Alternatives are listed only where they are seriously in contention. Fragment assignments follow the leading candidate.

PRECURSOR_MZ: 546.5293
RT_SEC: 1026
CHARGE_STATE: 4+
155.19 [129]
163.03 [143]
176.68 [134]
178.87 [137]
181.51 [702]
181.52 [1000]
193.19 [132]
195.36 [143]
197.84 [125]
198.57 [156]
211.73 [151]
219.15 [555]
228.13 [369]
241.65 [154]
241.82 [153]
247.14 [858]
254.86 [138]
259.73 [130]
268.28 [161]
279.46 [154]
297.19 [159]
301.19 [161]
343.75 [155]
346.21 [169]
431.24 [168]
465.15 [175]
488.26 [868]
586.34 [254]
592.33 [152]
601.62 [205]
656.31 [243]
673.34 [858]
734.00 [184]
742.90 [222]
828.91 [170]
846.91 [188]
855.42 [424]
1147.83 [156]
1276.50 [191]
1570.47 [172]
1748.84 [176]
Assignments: 431.24 (y(3)), 488.26 (y(4)), 673.34 (y(6)), 855.42 (y(16)^2+), 247.14 (b(2)), 346.21 (b(3)), 656.31 (y(6)-NH3), 846.91 (y(16)-NH3^2+), 219.15 (a(2)), 297.19 (internal PAK)
Proposed peptide: VFVQPAKPDSQQGQGQGQQR 0.90
Modifications: none; Monoisotopic mass: 2182.0879 Da; Error: +0.1 ppm; Bonds covered: 6 of 19; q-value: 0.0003; Species: Chlamydomonas reinhardtii

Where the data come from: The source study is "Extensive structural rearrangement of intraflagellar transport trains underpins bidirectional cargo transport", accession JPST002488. Sample origin: Chlamydomonas reinhardtii. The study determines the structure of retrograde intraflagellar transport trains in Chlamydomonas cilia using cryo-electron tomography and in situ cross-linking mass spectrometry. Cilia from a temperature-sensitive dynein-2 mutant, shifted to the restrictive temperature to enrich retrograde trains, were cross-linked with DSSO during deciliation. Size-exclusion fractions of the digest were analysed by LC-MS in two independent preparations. Recorded for this sample: strain: CC-4422 (dhc1b-3, mt+); genotype: dhc1b-3 temperature-sensitive dynein-2 heavy chain mutant; material: cilia; treatment: 34 °C for 10 hours, in situ DSSO cross-linking; medium: Tris-acetate-phosphate (TAP); extract: DSSO cross-linked peptides, size exclusion chromatography fraction; fraction: SEC C4. Digest: trypsin. The mass spectrometer was Orbitrap Eclipse.